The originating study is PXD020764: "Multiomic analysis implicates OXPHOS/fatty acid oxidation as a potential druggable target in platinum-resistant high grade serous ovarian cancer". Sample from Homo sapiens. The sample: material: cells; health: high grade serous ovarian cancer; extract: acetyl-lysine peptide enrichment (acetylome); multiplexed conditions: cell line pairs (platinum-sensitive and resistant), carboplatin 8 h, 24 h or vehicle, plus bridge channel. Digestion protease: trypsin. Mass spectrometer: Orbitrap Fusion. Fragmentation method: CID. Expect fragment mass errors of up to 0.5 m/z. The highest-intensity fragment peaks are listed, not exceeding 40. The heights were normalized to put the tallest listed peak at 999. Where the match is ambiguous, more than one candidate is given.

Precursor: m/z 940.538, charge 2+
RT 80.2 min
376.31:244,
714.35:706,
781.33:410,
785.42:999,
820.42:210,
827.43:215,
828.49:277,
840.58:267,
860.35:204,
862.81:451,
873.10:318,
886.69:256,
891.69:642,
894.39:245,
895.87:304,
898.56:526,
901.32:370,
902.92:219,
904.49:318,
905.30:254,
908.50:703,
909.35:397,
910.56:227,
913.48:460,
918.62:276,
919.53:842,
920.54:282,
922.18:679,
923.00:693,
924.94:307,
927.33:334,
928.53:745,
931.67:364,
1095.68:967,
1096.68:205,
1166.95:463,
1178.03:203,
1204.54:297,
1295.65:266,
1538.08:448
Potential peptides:
- [TMT6plex]-IIEEAPAPGIK[Acetyl]SEVR, probability 0.90
Modified residues: a TMT 6/10/11-plex tag on the N-terminus and acetylation on K11 | Elemental formula: C81[13C]4H143N20[15N]O26 | Calculated mass: 1879.0618 Da | Backbone bonds with an ion: 5 of 14 | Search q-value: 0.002 | From protein: Methylcrotonoyl-CoA carboxylase subunit alpha, mitochondrial (MCCC1, Q96RQ3) | Location: 285-299 | Organism: Homo sapiens | Observed mass: 1879.061 Da | Stretches of unproven order: I2-E3, P6-A7, P8-R15
Peaks accounted for:
m/z 785.42: b5
m/z 1095.68: y10
m/z 714.35: b4
m/z 1166.95: y11
m/z 1538.08: y14
m/z 931.67: precursor-H2O 2+
m/z 927.33: y8
m/z 1295.65: y12
m/z 1096.68: y10 iso1